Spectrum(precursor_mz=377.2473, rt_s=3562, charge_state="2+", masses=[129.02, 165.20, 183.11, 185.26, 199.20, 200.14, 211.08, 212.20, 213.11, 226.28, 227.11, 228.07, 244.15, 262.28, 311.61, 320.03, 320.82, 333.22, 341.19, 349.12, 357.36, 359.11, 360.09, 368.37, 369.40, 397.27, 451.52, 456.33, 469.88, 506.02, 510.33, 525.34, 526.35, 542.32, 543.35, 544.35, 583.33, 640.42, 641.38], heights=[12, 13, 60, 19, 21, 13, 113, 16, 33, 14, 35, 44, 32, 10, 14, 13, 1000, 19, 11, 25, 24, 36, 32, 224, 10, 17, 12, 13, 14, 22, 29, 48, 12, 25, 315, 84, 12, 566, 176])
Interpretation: IPSVLPK
Match probability: 0.99
Close rivals: none
Modifications: none; Theoretical neutral mass: 752.4796 Da; Share of listed intensity explained: 85%; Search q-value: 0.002; Species: Thermaerobacillus caldiproteolyticus
Peak annotations:
mz,ion
183.11,a(2)
211.08,b(2)
227.11,y(2)-NH3
244.15,y(2)
320.82,y(6)++
357.36,y(3)
368.37,precursor-H2O++
510.33,b(5)
525.34,y(5)-H2O
543.35,y(5)
544.35,y(5) isotope
640.42,y(6)
641.38,y(6) isotope

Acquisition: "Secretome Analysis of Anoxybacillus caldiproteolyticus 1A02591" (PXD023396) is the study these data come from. organism=Thermaerobacillus caldiproteolyticus. Sample details: strain: 1A02591; material: culture supernatant (secretome); medium: casein medium (0.3% casein, 0.2% yeast extract, artificial seawater, pH 7.5); time: 12 h growth at 55°C; extract: TCA/acetone precipitated proteins, trypsin digest; genome: JAEILW000000000. Digestion: trypsin. These are CID spectra acquired on LTQ Orbitrap Elite. The fragment scans are low resolution (about ±0.5 m/z).